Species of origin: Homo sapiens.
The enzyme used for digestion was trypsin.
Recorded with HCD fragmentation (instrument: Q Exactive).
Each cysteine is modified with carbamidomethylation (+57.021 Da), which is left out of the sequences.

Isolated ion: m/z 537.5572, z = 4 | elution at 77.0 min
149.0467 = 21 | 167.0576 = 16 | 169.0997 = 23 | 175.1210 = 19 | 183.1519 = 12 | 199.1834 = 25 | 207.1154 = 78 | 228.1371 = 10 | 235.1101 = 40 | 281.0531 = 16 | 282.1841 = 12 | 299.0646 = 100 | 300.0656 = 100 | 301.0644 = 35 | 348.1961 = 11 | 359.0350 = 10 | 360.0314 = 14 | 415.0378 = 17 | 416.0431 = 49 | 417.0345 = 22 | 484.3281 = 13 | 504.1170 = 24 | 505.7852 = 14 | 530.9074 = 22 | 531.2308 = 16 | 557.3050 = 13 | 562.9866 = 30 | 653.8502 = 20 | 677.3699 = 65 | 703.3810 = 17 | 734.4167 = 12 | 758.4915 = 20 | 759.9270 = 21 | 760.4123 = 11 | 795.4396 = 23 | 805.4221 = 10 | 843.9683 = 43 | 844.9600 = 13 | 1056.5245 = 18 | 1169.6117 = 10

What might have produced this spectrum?
AYLLPAIVHINHQPYLER (secure, 99%)

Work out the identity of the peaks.
207.1154 -> a2+, 677.3699 -> y5+, 843.9683 -> y14++, 235.1101 -> b2+, 562.9866 -> y14+++, 795.4396 -> y13++, 759.9270 -> y12++, 653.8502 -> y10++, 175.1210 -> y1+, 1056.5245 -> y8+, 703.3810 -> y11++, 282.1841 -> internal LPA, 348.1961 -> b3+, 1169.6117 -> y9+, 805.4221 -> y6+

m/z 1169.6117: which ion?
The identity of the m/z 1169.6117 peak is y9+: the last 9 residues (INHQPYLER), charge 1+.

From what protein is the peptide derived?
Probable ATP-dependent RNA helicase DDX17 (DDX17, Q92841), residues 224 to 241.